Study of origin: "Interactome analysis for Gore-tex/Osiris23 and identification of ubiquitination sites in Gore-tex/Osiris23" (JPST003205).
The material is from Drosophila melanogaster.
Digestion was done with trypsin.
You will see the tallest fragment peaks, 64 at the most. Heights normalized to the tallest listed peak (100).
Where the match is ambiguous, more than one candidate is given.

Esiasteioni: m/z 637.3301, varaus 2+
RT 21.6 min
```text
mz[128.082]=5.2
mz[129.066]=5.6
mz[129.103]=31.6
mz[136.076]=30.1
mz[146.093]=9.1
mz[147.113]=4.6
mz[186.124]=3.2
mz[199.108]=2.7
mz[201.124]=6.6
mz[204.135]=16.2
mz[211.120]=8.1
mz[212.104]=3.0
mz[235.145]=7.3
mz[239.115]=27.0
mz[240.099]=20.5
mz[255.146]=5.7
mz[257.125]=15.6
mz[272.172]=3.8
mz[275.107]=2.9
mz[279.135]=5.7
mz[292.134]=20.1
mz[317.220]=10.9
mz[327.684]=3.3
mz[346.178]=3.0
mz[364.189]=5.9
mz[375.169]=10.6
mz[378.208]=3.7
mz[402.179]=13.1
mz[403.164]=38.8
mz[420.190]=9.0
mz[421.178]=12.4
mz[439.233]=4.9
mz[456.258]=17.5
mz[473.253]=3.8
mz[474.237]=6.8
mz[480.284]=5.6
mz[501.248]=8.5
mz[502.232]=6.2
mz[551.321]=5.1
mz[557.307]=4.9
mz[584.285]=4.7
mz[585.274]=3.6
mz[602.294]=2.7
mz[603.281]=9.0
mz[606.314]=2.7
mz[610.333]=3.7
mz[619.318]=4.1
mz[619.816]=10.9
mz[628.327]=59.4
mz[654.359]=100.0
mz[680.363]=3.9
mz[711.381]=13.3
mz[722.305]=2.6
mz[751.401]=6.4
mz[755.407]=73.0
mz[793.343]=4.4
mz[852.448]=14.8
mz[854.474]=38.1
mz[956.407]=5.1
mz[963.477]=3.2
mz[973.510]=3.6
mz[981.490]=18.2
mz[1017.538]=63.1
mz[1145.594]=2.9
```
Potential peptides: {"QQYVTPTPSPR": "99%"}
Modifications: none
Formula: C56H88N16O18
Theoretical neutral mass: 1272.6463 Da
Precursor error: -0.5 ppm
Matched intensity: 67%
Bond coverage: 8 of 10
Neutral mass: 1272.646 Da
Assigned peaks: 272.172 [y2+]; 456.258 [y4+]; 557.307 [y5+]; 654.359 [y6+]; 327.684 [y6++]; 755.407 [y7+]; 378.208 [y7++]; 854.474 [y8+]; 1017.538 [y9+]; 1145.594 [y10+]; 257.125 [b2+]; 420.190 [b3+]; 255.146 [y2-NH3+]; 439.233 [y4-NH3+]; 239.115 [b2-H2O+]; 240.099 [b2-NH3+]; 402.179 [b3-H2O+]; 403.164 [b3-NH3+]; 501.248 [b4-H2O+]; 502.232 [b4-NH3+]; 602.294 [b5-H2O+]; 603.281 [b5-NH3+]; 628.327 [parent-H2O++]; 199.108 [internal-TP]; 201.124 [internal-VT]; 346.178 [internal-YVT-H2O]; 364.189 [internal-YVT]; 136.076 [immonium Y]